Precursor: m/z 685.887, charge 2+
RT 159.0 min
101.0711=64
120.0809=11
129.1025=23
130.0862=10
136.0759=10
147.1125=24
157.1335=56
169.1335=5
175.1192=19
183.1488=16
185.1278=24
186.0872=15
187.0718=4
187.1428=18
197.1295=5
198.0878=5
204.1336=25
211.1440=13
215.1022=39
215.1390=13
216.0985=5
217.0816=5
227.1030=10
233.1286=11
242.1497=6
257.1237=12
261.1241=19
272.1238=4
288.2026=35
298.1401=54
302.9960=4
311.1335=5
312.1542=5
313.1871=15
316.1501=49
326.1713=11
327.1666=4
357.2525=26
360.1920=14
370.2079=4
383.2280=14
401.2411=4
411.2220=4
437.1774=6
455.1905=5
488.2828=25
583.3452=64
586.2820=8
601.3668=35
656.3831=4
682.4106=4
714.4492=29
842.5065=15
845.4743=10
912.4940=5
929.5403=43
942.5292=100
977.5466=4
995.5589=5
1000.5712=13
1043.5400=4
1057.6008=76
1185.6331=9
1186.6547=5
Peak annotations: {"175.1192": "y1 +R", "288.2026": "y2 +I", "488.2828": "y4 +AE", "601.3668": "y5 +I", "714.4492": "y6 +I", "842.5065": "y7 +Q", "929.5403": "y8 +S", "1000.5712": "y9 +A", "1057.6008": "y10 +G", "185.1278": "b2 +AL", "313.1871": "b3 +Q", "370.2079": "b4 +G", "157.1335": "a2", "198.0878": "int. GAS-H2O", "216.0985": "int. GAS", "257.1237": "int. QGA", "101.0711": "immonium Q"}
First choice: ALQGASQIIAEIR isolated at M+1
Certainty: 70%
Runners-up: ALQ[+0.9840]GASQIIAEIR (prob. 20%)
The extra dalton could be deamidation or an isotope peak.

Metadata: The material is from Homo sapiens. Proteolysis: trypsin. Tandem mass spectra were obtained by HCD.